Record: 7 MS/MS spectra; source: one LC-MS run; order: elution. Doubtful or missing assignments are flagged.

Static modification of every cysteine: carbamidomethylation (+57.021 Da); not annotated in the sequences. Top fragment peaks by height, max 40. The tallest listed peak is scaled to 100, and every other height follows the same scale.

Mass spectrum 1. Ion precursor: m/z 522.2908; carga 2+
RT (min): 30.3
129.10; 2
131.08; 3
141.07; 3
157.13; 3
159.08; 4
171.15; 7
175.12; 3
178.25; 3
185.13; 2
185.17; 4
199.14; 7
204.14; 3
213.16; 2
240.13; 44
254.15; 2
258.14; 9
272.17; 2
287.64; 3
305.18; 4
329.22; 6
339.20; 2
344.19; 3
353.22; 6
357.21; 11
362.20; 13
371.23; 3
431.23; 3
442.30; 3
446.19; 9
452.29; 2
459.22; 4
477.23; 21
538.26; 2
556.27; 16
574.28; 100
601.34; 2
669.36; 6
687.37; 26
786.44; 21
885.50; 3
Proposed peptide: GTVVLPN(+0.98)GTGK [near certain]
PTMs: deamidation on N7
Elemental formula: C45H78N12O16
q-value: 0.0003
Residues the ladder does not order: G1-T2, G10-K11
Peak assignments:
129.10; 2 [y1-H2O]
131.08; 3 [a2]
141.07; 3 [b2-H2O]
157.13; 3 [?]
159.08; 4 [b2]
171.15; 7 [internal VV-CO]
175.12; 3 [?]
178.25; 3 [?]
185.13; 2 [?]
185.17; 4 [internal VL-CO]
199.14; 7 [internal VV]
204.14; 3 [y2]
213.16; 2 [internal VL]
240.13; 44 [b3-H2O]
254.15; 2 [?]
258.14; 9 [b3]
272.17; 2 [?]
287.64; 3 [y6++]
305.18; 4 [y3]
329.22; 6 [a4]
339.20; 2 [b4-H2O]
344.19; 3 [y7++]
353.22; 6 [?]
357.21; 11 [b4]
362.20; 13 [y4]
371.23; 3 [?]
431.23; 3 [?]
442.30; 3 [?]
446.19; 9 [?]
452.29; 2 [b5-H2O]
459.22; 4 [y5-H2O]
477.23; 21 [y5]
538.26; 2 [?]
556.27; 16 [y6-H2O]
574.28; 100 [y6]
601.34; 2 [?]
669.36; 6 [y7-H2O]
687.37; 26 [y7]
786.44; 21 [y8]
885.50; 3 [y9]

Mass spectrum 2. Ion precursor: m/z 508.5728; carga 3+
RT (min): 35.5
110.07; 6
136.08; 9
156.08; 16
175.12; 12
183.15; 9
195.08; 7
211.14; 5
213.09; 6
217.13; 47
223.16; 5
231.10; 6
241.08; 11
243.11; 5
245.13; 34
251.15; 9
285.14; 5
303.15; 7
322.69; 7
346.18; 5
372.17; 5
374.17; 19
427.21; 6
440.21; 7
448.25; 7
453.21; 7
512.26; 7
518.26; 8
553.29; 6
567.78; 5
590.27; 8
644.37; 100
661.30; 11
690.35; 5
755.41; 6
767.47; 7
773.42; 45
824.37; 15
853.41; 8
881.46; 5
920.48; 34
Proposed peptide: EEGGQAVYHLHFH [near certain]
PTMs: none
Elemental formula: C69H94N20O20
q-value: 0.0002
Residues the ladder does not order: E1-Q5, A6-V7
Peak assignments:
110.07; 6 [Imm-H]
136.08; 9 [Imm-Y]
156.08; 16 [y1]
175.12; 12 [?]
183.15; 9 [?]
195.08; 7 [?]
211.14; 5 [?]
213.09; 6 [?]
217.13; 47 [?]
223.16; 5 [?]
231.10; 6 [a2]
241.08; 11 [b2-H2O]
243.11; 5 [?]
245.13; 34 [?]
251.15; 9 [?]
285.14; 5 [y2-H2O]
303.15; 7 [y2]
322.69; 7 [?]
346.18; 5 [?]
372.17; 5 [?]
374.17; 19 [?]
427.21; 6 [y6++]
440.21; 7 [y3]
448.25; 7 [?]
453.21; 7 [?]
512.26; 7 [y8++]
518.26; 8 [?]
553.29; 6 [y4]
567.78; 5 [y9-NH3++]
590.27; 8 [?]
644.37; 100 [?]
661.30; 11 [?]
690.35; 5 [y5]
755.41; 6 [?]
767.47; 7 [?]
773.42; 45 [?]
824.37; 15 [?]
853.41; 8 [y6]
881.46; 5 [?]
920.48; 34 [?]

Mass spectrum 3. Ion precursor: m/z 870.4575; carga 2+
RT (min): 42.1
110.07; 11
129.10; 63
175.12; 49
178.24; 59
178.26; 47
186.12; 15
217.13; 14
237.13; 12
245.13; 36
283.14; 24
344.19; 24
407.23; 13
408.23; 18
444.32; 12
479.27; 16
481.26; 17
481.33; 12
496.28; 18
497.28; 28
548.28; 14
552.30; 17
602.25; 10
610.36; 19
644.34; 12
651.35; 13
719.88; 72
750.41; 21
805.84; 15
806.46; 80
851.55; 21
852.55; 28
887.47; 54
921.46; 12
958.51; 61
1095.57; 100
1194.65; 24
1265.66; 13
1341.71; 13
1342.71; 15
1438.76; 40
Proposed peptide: DGKPFVHAHVTFLDR picked at isotope +1 [near certain]
PTMs: none
Elemental formula: C80H119N23O21
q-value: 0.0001
Residues the ladder does not order: D1-K3, T11-D14
Peak assignments:
110.07; 11 [Imm-H]
129.10; 63 [?]
175.12; 49 [y1]
178.24; 59 [?]
178.26; 47 [?]
186.12; 15 [internal GK]
217.13; 14 [internal PF-CO]
237.13; 12 [internal VH]
245.13; 36 [internal PF]
283.14; 24 [b3-H2O]
344.19; 24 [internal PFV]
407.23; 13 [?]
408.23; 18 [?]
444.32; 12 [?]
479.27; 16 [?]
481.26; 17 [internal PFVH]
481.33; 12 [?]
496.28; 18 [?]
497.28; 28 [?]
548.28; 14 [y9++]
552.30; 17 [?]
602.25; 10 [?]
610.36; 19 [?]
644.34; 12 [b6]
651.35; 13 [y5]
719.88; 72 [y12++]
750.41; 21 [y6]
805.84; 15 [?]
806.46; 80 [?]
851.55; 21 [?]
852.55; 28 [?]
887.47; 54 [y7]
921.46; 12 [?]
958.51; 61 [y8]
1095.57; 100 [y9]
1194.65; 24 [y10]
1265.66; 13 [?]
1341.71; 13 [y11]
1342.71; 15 [y11 M+1]
1438.76; 40 [y12]

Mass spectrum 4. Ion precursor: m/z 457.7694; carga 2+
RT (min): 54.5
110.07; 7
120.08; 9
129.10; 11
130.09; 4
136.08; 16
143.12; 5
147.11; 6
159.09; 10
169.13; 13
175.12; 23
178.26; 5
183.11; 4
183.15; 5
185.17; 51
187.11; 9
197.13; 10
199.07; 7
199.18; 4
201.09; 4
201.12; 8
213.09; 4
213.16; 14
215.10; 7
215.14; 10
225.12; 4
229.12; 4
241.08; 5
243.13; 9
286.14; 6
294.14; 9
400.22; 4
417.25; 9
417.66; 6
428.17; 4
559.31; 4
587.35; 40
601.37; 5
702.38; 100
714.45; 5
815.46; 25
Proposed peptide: VLN(+0.98)GILER [near certain]
PTMs: deamidation on N3
Elemental formula: C40H71N11O13
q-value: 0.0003
Residues the ladder does not order: G4-I5, L6-E7
Peak assignments:
110.07; 7 [?]
120.08; 9 [?]
129.10; 11 [?]
130.09; 4 [?]
136.08; 16 [?]
143.12; 5 [?]
147.11; 6 [?]
159.09; 10 [?]
169.13; 13 [?]
175.12; 23 [y1]
178.26; 5 [?]
183.11; 4 [?]
183.15; 5 [?]
185.17; 51 [a2]
187.11; 9 [?]
197.13; 10 [?]
199.07; 7 [?]
199.18; 4 [?]
201.09; 4 [?]
201.12; 8 [internal LN(+0.98)-CO]
213.09; 4 [?]
213.16; 14 [b2]
215.10; 7 [?]
215.14; 10 [internal LE-CO]
225.12; 4 [internal LE-H2O]
229.12; 4 [internal LN(+0.98)]
241.08; 5 [?]
243.13; 9 [internal LE]
286.14; 6 [internal LN(+0.98)G]
294.14; 9 [?]
400.22; 4 [y3-NH3]
417.25; 9 [y3]
417.66; 6 [?]
428.17; 4 [?]
559.31; 4 [?]
587.35; 40 [y5]
601.37; 5 [?]
702.38; 100 [y6]
714.45; 5 [?]
815.46; 25 [y7]

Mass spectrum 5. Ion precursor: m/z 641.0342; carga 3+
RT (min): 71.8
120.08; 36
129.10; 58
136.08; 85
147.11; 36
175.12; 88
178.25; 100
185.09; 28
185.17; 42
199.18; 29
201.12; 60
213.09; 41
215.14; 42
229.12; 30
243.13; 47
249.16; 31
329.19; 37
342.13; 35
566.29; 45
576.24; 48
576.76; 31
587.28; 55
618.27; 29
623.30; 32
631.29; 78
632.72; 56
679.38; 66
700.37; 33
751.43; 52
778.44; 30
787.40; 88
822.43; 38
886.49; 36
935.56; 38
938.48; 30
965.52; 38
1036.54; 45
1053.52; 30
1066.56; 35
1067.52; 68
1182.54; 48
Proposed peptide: KIPPETVVAVVSLEEPGR picked at isotope +1 [very likely]
PTMs: none
Elemental formula: C86H146N22O27
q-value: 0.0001
Residues the ladder does not order: K1-A9, P16-G17
Peak assignments:
120.08; 36 [?]
129.10; 58 [?]
136.08; 85 [?]
147.11; 36 [?]
175.12; 88 [y1]
178.25; 100 [?]
185.09; 28 [?]
185.17; 42 [?]
199.18; 29 [?]
201.12; 60 [?]
213.09; 41 [?]
215.14; 42 [?]
229.12; 30 [?]
243.13; 47 [?]
249.16; 31 [?]
329.19; 37 [y3]
342.13; 35 [?]
566.29; 45 [?]
576.24; 48 [?]
576.76; 31 [?]
587.28; 55 [y5]
618.27; 29 [?]
623.30; 32 [?]
631.29; 78 [?]
632.72; 56 [?]
679.38; 66 [?]
700.37; 33 [y6]
751.43; 52 [?]
778.44; 30 [?]
787.40; 88 [y7]
822.43; 38 [?]
886.49; 36 [?]
935.56; 38 [b9]
938.48; 30 [?]
965.52; 38 [?]
1036.54; 45 [?]
1053.52; 30 [?]
1066.56; 35 [?]
1067.52; 68 [?]
1182.54; 48 [?]

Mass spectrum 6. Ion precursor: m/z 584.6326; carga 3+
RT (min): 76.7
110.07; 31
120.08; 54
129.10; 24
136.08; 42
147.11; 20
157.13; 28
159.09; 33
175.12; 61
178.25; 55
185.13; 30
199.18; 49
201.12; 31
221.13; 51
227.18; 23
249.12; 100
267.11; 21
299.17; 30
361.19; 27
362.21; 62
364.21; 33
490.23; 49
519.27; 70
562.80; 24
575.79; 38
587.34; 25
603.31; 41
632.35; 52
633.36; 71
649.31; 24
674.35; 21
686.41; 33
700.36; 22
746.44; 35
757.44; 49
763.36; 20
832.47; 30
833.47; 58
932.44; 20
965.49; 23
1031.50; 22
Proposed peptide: IIVEHEVEEALEADR [near certain]
PTMs: none
Elemental formula: C75H122N20O28
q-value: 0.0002
Residues the ladder does not order: V3-E4, H5-E6, A13-D14
Peak assignments:
110.07; 31 [Imm-H]
120.08; 54 [?]
129.10; 24 [?]
136.08; 42 [?]
147.11; 20 [?]
157.13; 28 [?]
159.09; 33 [?]
175.12; 61 [y1]
178.25; 55 [?]
185.13; 30 [?]
199.18; 49 [a2]
201.12; 31 [?]
221.13; 51 [?]
227.18; 23 [b2]
249.12; 100 [?]
267.11; 21 [?]
299.17; 30 [?]
361.19; 27 [y3]
362.21; 62 [?]
364.21; 33 [?]
490.23; 49 [y4]
519.27; 70 [?]
562.80; 24 [?]
575.79; 38 [?]
587.34; 25 [?]
603.31; 41 [y5]
632.35; 52 [?]
633.36; 71 [?]
649.31; 24 [y11++]
674.35; 21 [y6]
686.41; 33 [?]
700.36; 22 [?]
746.44; 35 [?]
757.44; 49 [?]
763.36; 20 [y13++]
832.47; 30 [?]
833.47; 58 [?]
932.44; 20 [y8]
965.49; 23 [?]
1031.50; 22 [y9]

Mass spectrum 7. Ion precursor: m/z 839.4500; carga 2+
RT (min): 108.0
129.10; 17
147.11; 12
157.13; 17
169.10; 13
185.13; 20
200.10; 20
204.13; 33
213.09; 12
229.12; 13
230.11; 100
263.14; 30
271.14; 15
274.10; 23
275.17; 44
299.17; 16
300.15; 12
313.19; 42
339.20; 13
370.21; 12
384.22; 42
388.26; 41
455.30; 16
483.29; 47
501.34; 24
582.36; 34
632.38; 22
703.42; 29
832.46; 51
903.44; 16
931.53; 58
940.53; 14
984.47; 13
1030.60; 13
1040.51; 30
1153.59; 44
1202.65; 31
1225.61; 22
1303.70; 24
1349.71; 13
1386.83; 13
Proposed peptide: DFVADLLEHLPVVPN [likely]
Peak assignments:
129.10; 17 [?]
147.11; 12 [?]
157.13; 17 [?]
169.10; 13 [?]
185.13; 20 [?]
200.10; 20 [?]
204.13; 33 [?]
213.09; 12 [y2-NH3]
229.12; 13 [?]
230.11; 100 [y2]
263.14; 30 [?]
271.14; 15 [?]
274.10; 23 [?]
275.17; 44 [?]
299.17; 16 [?]
300.15; 12 [internal ADL]
313.19; 42 [?]
339.20; 13 [?]
370.21; 12 [?]
384.22; 42 [?]
388.26; 41 [?]
455.30; 16 [?]
483.29; 47 [?]
501.34; 24 [?]
582.36; 34 [?]
632.38; 22 [?]
703.42; 29 [?]
832.46; 51 [?]
903.44; 16 [b8]
931.53; 58 [?]
940.53; 14 [?]
984.47; 13 [?]
1030.60; 13 [?]
1040.51; 30 [b9]
1153.59; 44 [b10]
1202.65; 31 [?]
1225.61; 22 [?]
1303.70; 24 [?]
1349.71; 13 [b12]
1386.83; 13 [?]

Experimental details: The sample comes from Moorella thermoacetica ATCC 39073. Sample conditions: strain: ATCC 39073. Proteins were digested with trypsin. Data were collected with HCD fragmentation on Orbitrap Fusion Lumos.